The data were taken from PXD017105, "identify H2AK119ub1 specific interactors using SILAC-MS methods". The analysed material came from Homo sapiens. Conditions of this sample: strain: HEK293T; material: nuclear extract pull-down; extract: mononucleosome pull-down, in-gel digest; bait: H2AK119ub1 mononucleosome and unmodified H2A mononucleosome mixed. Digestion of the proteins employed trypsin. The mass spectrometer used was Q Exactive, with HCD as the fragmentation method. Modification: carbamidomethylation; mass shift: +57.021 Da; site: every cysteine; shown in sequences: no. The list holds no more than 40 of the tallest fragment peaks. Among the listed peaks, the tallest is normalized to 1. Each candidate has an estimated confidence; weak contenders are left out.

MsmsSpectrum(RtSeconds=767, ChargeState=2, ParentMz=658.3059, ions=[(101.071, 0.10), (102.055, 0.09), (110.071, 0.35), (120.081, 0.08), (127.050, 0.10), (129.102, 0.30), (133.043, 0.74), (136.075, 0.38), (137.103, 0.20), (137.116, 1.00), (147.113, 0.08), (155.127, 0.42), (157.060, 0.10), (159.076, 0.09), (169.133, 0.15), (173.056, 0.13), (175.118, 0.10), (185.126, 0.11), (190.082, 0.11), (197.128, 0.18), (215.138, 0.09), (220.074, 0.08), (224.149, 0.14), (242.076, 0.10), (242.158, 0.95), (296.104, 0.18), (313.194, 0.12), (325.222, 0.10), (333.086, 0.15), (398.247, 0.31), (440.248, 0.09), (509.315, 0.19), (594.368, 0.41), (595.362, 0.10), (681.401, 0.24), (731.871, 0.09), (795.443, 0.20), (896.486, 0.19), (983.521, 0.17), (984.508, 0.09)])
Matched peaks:
155.127: y1 +K[+8.0142]
242.158: y2 +S
398.247: y4 +GV
594.368: y6 +PV
681.401: y7 +S
795.443: y8 +N
896.486: y9 +T
983.521: y10 +S
173.056: b2 +GD
333.086: b3 +C
137.116: y1-H2O
224.149: y2-H2O
440.248: internal PVGVS
133.043: Imm-C(cam)
Peptide: GDCSTNSPVGVSK[+8.0142]
Conf.: almost certain, 99%
Modifications: a heavy SILAC label on K13
Calculated monoisotopic mass: 1314.5965 Da
Precursor error: +0.5 ppm
Backbone bonds with an ion: 9 of 12
Protein match: Histone-lysine N-methyltransferase, H3 lysine-36 specific (NSD1, Q96L73)
Protein positions: 942-954
Protein's organism: Homo sapiens
Observed mass: 1314.597 Da